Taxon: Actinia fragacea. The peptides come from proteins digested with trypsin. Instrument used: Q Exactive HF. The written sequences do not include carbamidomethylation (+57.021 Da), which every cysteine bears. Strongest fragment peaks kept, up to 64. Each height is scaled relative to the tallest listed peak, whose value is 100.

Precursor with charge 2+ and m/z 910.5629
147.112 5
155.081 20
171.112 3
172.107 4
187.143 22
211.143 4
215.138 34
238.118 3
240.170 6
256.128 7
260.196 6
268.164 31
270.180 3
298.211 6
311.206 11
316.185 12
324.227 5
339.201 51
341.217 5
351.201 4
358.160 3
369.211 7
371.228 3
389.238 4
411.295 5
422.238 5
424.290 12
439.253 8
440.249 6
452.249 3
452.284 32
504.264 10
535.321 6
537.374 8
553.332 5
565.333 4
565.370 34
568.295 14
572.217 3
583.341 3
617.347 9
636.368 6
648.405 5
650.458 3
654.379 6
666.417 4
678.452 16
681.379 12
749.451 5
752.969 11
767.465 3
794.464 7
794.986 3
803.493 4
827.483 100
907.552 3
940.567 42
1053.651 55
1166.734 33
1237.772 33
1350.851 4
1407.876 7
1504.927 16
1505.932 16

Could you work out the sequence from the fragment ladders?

The precursor ion at m/z 910.5629 carries charge 2+, so its neutral mass is 1819.111 Da.

From a start of water plus a proton (19.018), the y ions read from the C-terminal end:
y1 147.112: +128.094 = K
y2 260.196: +113.084 = L/I
y3 389.238: +129.042 = E
y4 504.264: +115.026 = D
y5 617.347: +113.083 = L/I
y7 827.483: +210.136 = possibly L/I + P
y8 940.567: +113.084 = L/I
y9 1053.651: +113.084 = L/I
y10 1166.734: +113.083 = L/I
y11 1237.772: +71.038 = A
y12 1350.851: +113.079 = L/I
y13 1407.876: +57.025 = G
y14 1504.927: +97.051 = P
The last y ion falls 315.19 short of MH+, which corresponds to a stretch that the mass alone does not identify

b series | from N-terminus | start H+ (1.007):
b2 215.138: +214.131 = possibly L/I + T
b3 316.185: +101.047 = T
b? 583.341: +267.156 = a stretch that the mass alone does not identify
b? 654.379: +71.038 = A
b? 767.465: +113.086 = L/I

Reading, N- to C-terminus: [gap 214.131]TPGLALLL[gap 210.136]LDELK (unresolved stretches are given as masses). L = Leu or Ile.

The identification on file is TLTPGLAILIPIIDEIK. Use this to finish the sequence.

214.131 = TL (calculated 214.132)
210.136 = PI (calculated 210.137)
Total: 1819.107 Da calculated, 1819.111 Da from the precursor.

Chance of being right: 0.99
Ion assignments: [(147.112, "y1"), (155.081, "int(PG)"), (171.112, "int(GL)"), (187.143, "a2"), (211.143, "int(IP)"), (215.138, "b2"), (238.118, "int(TPG-H2O)"), (256.128, "int(TPG)"), (260.196, "y2"), (268.164, "int(PGL)"), (298.211, "int(LAI)"), (316.185, "b3"), (324.227, "int(LIP)"), (339.201, "int(PGLA)"), (358.160, "int(IDE)"), (369.211, "int(LTPG)"), (371.228, "y3-H2O"), (389.238, "y3"), (411.295, "int(LAIL)"), (439.253, "int(PIID)"), (452.249, "b5-H2O"), (452.284, "int(PGLAI)"), (504.264, "y4"), (565.333, "b6-H2O"), (565.370, "int(PGLAIL)"), (568.295, "int(PIIDE)"), (583.341, "b6"), (617.347, "y5"), (636.368, "b7-H2O"), (654.379, "b7"), (681.379, "int(PIIDEI)"), (749.451, "b8-H2O"), (752.969, "y14^2+"), (767.465, "b8"), (794.986, "y15-NH3^2+"), (803.493, "y15^2+"), (827.483, "y7"), (940.567, "y8"), (1053.651, "y9"), (1166.734, "y10"), (1237.772, "y11"), (1350.851, "y12"), (1407.876, "y13"), (1504.927, "y14"), (1505.932, "y14 13C")]